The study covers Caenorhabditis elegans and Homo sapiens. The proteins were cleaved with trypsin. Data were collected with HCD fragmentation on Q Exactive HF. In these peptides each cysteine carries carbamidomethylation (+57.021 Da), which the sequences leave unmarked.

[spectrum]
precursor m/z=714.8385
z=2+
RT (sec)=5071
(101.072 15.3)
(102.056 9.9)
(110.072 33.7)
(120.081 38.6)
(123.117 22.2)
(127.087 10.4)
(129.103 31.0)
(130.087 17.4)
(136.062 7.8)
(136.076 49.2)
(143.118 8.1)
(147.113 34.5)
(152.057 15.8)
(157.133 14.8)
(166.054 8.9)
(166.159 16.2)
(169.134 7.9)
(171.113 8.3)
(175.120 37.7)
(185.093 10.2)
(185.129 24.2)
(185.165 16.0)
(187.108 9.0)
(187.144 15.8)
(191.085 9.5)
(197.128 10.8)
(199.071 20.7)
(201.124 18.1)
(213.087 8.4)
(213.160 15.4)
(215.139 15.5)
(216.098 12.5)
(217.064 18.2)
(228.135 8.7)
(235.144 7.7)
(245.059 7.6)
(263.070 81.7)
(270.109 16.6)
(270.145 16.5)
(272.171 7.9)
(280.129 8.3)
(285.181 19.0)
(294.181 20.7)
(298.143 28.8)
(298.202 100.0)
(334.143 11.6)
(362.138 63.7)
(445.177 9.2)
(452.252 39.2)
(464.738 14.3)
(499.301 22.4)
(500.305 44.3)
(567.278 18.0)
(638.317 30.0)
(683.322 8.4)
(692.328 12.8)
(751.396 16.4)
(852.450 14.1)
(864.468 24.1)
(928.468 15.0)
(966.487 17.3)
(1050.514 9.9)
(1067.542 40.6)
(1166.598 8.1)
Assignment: M[Oxidation]DVTNTLADGTFK, 99%
Modifications: oxidation on M1
Molecular formula: C60H97N15O23S
Precursor error: +1.5 ppm
Cleavages seen: 10 of 12
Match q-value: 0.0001
Source protein: TransThyretin-Related family domain (ttr-25, Q9XXQ6)
Precursor neutral mass: 1427.662 Da
Order not shown by the fragments: M1-D2, G10-T11
Fragment assignments: 147.113 [y(1)+] | 294.181 [y(2)+] | 452.252 [y(4)+] | 567.278 [y(5)+] | 638.317 [y(6)+] | 751.396 [y(7)+] | 852.450 [y(8)+] | 966.487 [y(9)+] | 1067.542 [y(10)+] | 1166.598 [y(11)+] | 263.070 [b(2)+] | 362.138 [b(3)+] | 129.103 [y(1)-H2O+] | 130.087 [y(1)-NH3+] | 1050.514 [y(10)-NH3+] | 199.071 [b(2)-CH4SO+] | 245.059 [b(2)-H2O+] | 298.143 [b(3)-CH4SO+] | 445.177 [b(4)-H2O+] | 334.143 [a(3)+] | 120.081 [imm. F]